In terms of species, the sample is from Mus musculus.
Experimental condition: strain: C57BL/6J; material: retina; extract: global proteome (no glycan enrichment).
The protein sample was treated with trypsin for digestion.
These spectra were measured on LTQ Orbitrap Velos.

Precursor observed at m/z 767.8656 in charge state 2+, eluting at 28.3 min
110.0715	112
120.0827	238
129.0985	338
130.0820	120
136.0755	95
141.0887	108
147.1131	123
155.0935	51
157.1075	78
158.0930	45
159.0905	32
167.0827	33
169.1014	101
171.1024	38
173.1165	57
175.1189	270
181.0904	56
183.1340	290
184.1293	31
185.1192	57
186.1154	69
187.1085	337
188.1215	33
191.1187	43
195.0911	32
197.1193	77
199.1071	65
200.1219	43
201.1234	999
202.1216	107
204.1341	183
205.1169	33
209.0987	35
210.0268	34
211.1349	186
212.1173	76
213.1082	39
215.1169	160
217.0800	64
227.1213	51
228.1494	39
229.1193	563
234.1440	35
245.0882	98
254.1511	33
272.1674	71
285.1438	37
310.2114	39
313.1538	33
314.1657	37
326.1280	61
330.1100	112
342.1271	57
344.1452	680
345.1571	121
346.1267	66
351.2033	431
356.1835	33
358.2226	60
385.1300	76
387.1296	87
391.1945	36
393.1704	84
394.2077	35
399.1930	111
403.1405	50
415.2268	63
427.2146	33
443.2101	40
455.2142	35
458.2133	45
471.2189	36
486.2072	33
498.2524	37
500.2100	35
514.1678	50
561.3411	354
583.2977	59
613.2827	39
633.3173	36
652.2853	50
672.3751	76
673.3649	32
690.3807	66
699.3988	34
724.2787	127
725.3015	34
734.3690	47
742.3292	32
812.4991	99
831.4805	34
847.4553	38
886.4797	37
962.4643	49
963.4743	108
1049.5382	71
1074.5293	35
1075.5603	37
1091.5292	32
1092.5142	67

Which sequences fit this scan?
DLDVEGTDEPIFGK (near certain)

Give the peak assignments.
120.0827  Imm-F
147.1131  y1
187.1085  y2-NH3
201.1234  a2
204.1341  y2
217.0800  int TD
229.1193  b2
342.1271  int DEP
344.1452  b3
346.1267  int TDE
351.2033  y3
394.2077  y7-H2O++
443.2101  b4
455.2142  int DEPI
561.3411  y5
672.3751  y6-H2O
673.3649  y6-NH3
690.3807  y6
963.4743  y9
1074.5293  y10-H2O
1092.5142  y10

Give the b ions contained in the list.
b2, b3 and b4.